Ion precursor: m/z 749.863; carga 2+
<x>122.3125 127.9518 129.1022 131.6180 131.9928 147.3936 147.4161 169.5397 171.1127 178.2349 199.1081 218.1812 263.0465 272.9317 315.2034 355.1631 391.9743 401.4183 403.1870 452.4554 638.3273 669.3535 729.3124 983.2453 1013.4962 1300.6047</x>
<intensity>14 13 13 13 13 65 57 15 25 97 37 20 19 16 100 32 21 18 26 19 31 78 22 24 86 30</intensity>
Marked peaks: {"y3": 315.2034, "y6": 669.3535, "y10": 1013.4962, "y12": 1300.6047, "b2": 199.1081, "b7": 729.3124, "y1-H2O": 129.1022, "a2": 171.1127, "int. PEQ": 355.1631}
Ranked matches: {"TPTWGDATPEQPAK": "probable"}
Chemical formula: C66H99N17O23 | Theoretical neutral mass: 1497.7100 Da | Intensity explained: 47% | Bonds covered: 5 of 13 | Measured neutral mass: 1497.711 Da | Order not fixed by the main ion series: T1-P2, T3-W4, G5-A7, P9-Q11, P12-K14

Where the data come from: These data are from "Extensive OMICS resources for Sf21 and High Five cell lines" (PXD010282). The study covers Spodoptera frugiperda and Trichoplusia ni. Recorded for this sample: strain: High Five; material: cells; extract: tryptic peptides, high pH reversed-phase prefractionated; method: MaxQuant Andromeda peak list, HCD FTMS. For digestion, trypsin was used. Fragment m/z values are singly charged equivalents where a charge could be assigned, and as recorded otherwise.